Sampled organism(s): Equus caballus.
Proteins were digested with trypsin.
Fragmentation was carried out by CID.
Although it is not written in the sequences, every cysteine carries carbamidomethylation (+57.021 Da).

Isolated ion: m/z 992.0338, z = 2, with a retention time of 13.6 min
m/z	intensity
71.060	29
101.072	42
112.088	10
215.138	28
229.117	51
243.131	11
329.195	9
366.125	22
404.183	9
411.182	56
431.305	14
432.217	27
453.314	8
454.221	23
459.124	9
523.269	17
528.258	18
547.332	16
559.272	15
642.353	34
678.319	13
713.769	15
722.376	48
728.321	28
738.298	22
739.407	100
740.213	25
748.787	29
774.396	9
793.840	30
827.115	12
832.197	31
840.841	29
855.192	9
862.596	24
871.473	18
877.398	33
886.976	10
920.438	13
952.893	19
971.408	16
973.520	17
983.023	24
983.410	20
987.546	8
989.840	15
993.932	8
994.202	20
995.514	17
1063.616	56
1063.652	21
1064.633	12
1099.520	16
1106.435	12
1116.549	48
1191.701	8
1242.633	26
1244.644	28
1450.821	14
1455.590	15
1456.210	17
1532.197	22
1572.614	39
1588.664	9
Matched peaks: 432.22 = y3 +QER | 642.35 = y5 +PL | 739.41 = y6 +P | 1063.62 = y9 +PVK | 1191.70 = y10 +K | 243.13 = b2 +EI | 678.32 = b6 | 920.44 = b8 +NK | 1116.55 = b10 +PV | 1244.64 = b11 +K | 722.38 = y6-NH3 | 1099.52 = b10-NH3 | 215.14 = a2 | 983.02 = parent-H2O²⁺ | 453.31 = int. KPVK
Best hit: EIQYGSNKPVKPPLQER
Probability correct: 98%
Chemical formula: C88H143N25O27
Calculated mass: 1982.0585 Da
Explained intensity: 32%
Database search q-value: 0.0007
Taxon: Equus caballus
Precursor neutral mass: 1982.053 Da
Stretches of unproven order: E1-I2, Q3-S6, P9-V10, P13-L14, Q15-R17